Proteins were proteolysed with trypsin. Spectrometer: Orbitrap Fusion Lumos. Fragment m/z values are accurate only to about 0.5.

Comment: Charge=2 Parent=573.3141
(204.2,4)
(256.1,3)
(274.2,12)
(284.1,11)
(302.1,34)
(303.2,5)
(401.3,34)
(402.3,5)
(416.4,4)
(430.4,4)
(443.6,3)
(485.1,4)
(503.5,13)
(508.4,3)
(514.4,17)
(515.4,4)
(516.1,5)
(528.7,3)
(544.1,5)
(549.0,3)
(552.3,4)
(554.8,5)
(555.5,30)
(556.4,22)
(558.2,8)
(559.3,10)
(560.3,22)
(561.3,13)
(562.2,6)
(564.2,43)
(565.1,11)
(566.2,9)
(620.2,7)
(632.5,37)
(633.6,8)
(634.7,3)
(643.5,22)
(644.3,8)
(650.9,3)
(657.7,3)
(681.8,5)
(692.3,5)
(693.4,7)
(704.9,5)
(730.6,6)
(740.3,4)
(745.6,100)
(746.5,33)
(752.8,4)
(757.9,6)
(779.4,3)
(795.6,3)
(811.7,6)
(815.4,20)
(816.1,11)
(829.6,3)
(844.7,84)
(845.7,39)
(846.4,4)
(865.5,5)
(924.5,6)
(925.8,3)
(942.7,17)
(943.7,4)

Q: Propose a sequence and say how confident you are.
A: DWVIESVLGK
Certainty: 99%

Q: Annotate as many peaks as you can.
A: y(2) 204.2, a(2) 274.2, b(2)-H2O 284.1, b(2) 302.1, b(3) 401.3, b(3) iso1 402.3, y(4) 416.4, y(5) 503.5, b(4) 514.4, b(4) iso1 515.4, precursor-H2O++ 564.2, y(6) 632.5, y(6) iso1 633.6, b(5) 643.5, b(6) 730.6, y(7) 745.6, y(7) iso1 746.5, b(7) 829.6, y(8) 844.7, y(8) iso1 845.7, b(8)-H2O 924.5, b(8) 942.7, b(8) iso1 943.7

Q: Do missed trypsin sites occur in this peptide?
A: None.

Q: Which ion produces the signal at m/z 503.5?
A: You are looking at y(5) at m/z 503.5, which corresponds to the last 5 residues (SVLGK), charge 1+.

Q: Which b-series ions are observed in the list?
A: b2, b3, b4, b5, b6, b7 and b8.